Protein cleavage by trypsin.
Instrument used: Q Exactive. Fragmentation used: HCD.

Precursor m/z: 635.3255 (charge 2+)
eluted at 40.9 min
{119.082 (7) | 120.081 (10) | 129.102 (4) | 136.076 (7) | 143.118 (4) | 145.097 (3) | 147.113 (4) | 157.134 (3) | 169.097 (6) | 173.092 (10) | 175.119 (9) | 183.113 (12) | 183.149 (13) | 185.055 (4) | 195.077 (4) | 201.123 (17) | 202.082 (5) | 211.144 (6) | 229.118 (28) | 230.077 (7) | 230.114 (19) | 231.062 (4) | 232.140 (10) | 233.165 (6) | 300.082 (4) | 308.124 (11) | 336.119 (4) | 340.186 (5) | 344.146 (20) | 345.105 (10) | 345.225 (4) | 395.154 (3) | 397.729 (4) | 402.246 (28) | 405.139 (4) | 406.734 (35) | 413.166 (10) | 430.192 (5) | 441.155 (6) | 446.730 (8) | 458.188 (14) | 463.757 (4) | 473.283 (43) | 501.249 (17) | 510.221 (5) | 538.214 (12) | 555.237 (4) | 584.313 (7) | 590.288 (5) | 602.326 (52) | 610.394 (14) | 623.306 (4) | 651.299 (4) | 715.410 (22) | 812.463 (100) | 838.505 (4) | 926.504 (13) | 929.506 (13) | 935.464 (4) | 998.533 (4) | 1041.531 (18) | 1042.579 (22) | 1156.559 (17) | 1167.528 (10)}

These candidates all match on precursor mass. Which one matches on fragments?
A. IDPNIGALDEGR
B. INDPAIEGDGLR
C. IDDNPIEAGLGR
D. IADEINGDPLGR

C, sequence IDDNPIEAGLGR.

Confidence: 99%
Peak labels: {"175.119": "y_1", "183.149": "int. PI-28", "201.123": "a_2", "202.082": "int. DN-28", "211.144": "int. PI", "229.118": "b_2", "230.077": "int. DN", "231.062": "int. DD", "232.140": "y_2", "340.186": "int. PIE", "344.146": "b_3", "345.105": "int. DDN", "345.225": "y_3", "397.729": "y_8-18(2+)", "402.246": "y_4", "406.734": "y_8(2+)", "430.192": "a_4", "458.188": "b_4", "463.757": "y_9(2+)", "473.283": "y_5", "538.214": "b_5-17", "555.237": "b_5", "584.313": "y_6-18", "602.326": "y_6", "651.299": "b_6-17", "715.410": "y_7", "812.463": "y_8", "926.504": "y_9", "1041.531": "y_10", "1156.559": "y_11"}